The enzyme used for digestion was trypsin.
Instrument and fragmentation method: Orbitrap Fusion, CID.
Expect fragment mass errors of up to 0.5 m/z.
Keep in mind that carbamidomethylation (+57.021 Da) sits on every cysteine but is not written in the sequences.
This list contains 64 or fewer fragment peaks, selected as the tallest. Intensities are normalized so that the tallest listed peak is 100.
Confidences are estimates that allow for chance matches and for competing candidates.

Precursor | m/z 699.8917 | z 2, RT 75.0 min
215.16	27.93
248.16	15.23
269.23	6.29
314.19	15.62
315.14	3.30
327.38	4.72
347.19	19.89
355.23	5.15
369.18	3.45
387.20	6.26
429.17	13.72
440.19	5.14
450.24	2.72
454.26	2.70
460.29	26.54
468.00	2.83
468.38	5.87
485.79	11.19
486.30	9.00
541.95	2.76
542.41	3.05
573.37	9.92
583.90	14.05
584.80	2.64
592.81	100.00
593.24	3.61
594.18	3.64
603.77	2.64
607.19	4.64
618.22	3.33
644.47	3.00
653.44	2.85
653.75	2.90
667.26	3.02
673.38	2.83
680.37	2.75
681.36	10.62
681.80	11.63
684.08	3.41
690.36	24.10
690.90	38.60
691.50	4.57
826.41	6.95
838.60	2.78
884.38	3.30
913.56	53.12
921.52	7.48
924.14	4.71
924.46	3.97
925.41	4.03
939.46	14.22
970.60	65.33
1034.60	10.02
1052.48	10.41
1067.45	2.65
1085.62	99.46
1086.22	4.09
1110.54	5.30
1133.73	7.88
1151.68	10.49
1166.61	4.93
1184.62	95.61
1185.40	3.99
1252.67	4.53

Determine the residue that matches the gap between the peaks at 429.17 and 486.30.
The gap amounts to 57.13; the matching residue is glycine (G) at residue mass 57.02.

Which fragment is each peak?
{"y2": 248.16, "y3": 347.19, "y4": 460.29, "y5": 573.37, "y6": 644.47, "y9": 913.56, "y10": 970.60, "y10²⁺": 485.79, "y11": 1085.62, "y12": 1184.62, "y12²⁺": 592.81, "b2": 215.16, "b3": 314.19, "b4": 429.17, "b5": 486.30, "b9": 826.41, "b10": 939.46, "b11": 1052.48, "b12": 1151.68, "b13": 1252.67, "y12-H2O": 1166.61, "y12-H2O²⁺": 583.90, "b7-H2O": 680.37, "b10-H2O": 921.52, "b11-H2O": 1034.60, "b12-H2O": 1133.73, "p-H2O²⁺": 690.90}

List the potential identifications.
1. TIVDGPDGAIIVTK: 0.99